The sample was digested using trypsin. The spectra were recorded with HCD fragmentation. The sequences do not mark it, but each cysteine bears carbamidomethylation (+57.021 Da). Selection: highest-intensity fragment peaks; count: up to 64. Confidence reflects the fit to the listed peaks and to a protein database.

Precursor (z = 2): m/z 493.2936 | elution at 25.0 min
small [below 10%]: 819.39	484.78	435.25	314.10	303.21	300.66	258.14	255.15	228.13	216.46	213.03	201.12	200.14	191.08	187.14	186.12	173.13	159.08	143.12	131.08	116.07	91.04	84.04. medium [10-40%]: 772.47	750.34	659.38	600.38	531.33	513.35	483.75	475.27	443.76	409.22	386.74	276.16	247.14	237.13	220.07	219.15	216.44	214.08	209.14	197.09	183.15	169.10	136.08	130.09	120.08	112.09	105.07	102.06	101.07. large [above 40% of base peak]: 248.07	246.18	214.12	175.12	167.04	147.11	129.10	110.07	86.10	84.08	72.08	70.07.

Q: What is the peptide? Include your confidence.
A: VNLQEVKR
Match probability: 99%

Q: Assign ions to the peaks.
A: imm(V) = 72.08; imm(L/I) = 86.10; imm(K-NH3) = 84.08; y1 = 175.12; b2 = 214.12; y7++ = 443.76; y5 = 659.38; imm(E) = 102.06; y6 = 772.47; y4 = 531.33; y6++ = 386.74; imm(Q) = 101.07; b2-NH3 = 197.09; imm(R-NH3) = 112.09; imm(E-H2O) = 84.04; y7-NH3++ = 435.25; a2 = 186.12; y2 = 303.21; prec-NH3++ = 484.78

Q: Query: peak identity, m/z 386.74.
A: The annotation at m/z 386.74 is y6++, which stands for the last 6 residues (LQEVKR), charge 2+.

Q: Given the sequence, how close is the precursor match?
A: That is an error of +1.0 ppm, since the calculated m/z is 493.2931.

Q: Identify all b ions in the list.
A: b2.